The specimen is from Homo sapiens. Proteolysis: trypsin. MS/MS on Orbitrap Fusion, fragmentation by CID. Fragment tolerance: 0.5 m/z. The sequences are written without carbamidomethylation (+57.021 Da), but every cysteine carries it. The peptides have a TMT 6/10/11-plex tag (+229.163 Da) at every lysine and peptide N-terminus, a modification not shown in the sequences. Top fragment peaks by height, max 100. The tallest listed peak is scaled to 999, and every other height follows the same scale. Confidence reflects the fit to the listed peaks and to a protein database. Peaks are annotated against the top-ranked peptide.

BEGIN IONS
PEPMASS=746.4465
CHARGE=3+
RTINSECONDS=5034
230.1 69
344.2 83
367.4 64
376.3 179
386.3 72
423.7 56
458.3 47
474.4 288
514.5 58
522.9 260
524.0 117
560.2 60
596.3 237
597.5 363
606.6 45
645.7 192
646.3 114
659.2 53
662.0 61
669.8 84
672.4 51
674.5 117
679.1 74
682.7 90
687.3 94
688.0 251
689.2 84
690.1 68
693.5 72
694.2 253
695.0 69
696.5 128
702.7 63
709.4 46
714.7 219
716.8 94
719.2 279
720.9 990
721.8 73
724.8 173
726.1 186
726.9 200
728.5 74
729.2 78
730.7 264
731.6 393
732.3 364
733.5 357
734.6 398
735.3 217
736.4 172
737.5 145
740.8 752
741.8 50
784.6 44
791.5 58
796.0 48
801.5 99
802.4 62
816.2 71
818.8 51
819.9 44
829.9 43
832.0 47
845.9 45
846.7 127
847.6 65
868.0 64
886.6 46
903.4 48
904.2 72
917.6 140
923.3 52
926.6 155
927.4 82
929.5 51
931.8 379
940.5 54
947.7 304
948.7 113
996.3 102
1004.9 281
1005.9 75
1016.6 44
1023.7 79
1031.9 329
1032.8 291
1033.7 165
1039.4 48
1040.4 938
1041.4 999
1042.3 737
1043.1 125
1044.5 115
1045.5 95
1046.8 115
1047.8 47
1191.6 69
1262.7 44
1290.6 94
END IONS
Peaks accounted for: y1 +K at 376.3; y3 +IK at 846.7; y4 +T at 947.7; y4(2+) at 474.4; y5 +V at 1046.8; y6(2+) +F at 597.5; y7(2+) +E at 662.0; y8(2+) +N at 719.2; y12(2+) at 926.6; b1 +R at 386.3; b4 +TNA at 672.4; b5 +E at 801.5; b6(2+) +N at 458.3; b7 +E at 1044.5; b8 +F at 1191.6; b8(2+) at 596.3; b9 +V at 1290.6; b9(2+) at 645.7; b10(2+) +T at 696.5; b12(2+) +IK at 931.8; y12-H2O(2+) at 917.6; b10-H2O(2+) at 687.3; b7(2+) or y9(3+) at 522.9; prec-H2O(3+) at 740.8; b5 M+1 at 802.4; y3 M+1 at 847.6; y4 M+1 at 948.7; b7 M+1 at 1045.5; y5 M+1 at 1047.8
What it could be:
1. RTNAENEFVTIKK | 99%
PTMs: only the fixed ones; Chemical formula: C91[13C]12H172N23[15N]3O28; Monoisotopic mass: 2236.3148 Da; Mass error: +1.3 ppm; Share of listed intensity explained: 30%; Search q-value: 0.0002; Protein: Keratin, type II cytoskeletal 1 (KRT1, P04264); Residues: 277-289; Taxon: Homo sapiens; Neutral mass: 2236.318 Da; Order taken from the database: T2-A4, I11-K12